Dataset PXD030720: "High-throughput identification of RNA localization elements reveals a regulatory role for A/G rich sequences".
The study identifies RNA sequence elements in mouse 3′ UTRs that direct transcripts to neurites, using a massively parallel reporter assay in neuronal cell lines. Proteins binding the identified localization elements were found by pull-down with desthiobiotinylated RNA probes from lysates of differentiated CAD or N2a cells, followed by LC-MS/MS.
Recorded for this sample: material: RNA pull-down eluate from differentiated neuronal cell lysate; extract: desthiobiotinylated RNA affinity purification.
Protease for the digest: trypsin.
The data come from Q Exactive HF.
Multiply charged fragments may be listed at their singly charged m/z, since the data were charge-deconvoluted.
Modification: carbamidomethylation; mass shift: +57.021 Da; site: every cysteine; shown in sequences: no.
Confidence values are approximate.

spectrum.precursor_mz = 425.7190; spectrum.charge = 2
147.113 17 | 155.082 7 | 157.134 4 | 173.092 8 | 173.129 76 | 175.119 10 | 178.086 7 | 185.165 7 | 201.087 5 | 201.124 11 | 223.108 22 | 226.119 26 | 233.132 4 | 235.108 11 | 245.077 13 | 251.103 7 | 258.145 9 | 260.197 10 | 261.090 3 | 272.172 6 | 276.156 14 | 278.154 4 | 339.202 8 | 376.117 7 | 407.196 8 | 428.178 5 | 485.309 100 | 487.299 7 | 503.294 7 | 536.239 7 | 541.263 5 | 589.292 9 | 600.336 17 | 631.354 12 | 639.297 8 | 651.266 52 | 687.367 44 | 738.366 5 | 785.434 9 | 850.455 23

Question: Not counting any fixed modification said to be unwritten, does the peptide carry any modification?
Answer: The answer is no.

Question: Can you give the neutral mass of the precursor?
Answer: Multiplying (m/z − 1.00728) by 2 gives a neutral mass of 849.423 Da.

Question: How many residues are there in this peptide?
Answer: 7 residues long.

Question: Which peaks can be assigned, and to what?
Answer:
m/z 147.113: y1
m/z 223.108: a2
m/z 251.103: b2
m/z 260.197: y2
m/z 339.202: PQI internal
m/z 428.178: SDPQ internal
m/z 485.309: y4
m/z 600.336: y5
m/z 687.367: y6

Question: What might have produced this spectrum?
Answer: YSDPQIK
Estimated confidence: 0.99

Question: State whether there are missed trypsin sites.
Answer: No site was missed.

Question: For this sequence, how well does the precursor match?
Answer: Referenced to the computed m/z of 425.7189, the error is +0.3 ppm.

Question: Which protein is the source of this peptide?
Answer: Dedicator of cytokinesis protein 7 (Dock7, Q8R1A4), residues 1228 to 1234.

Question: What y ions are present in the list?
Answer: y1, y2, y4, y5 and y6.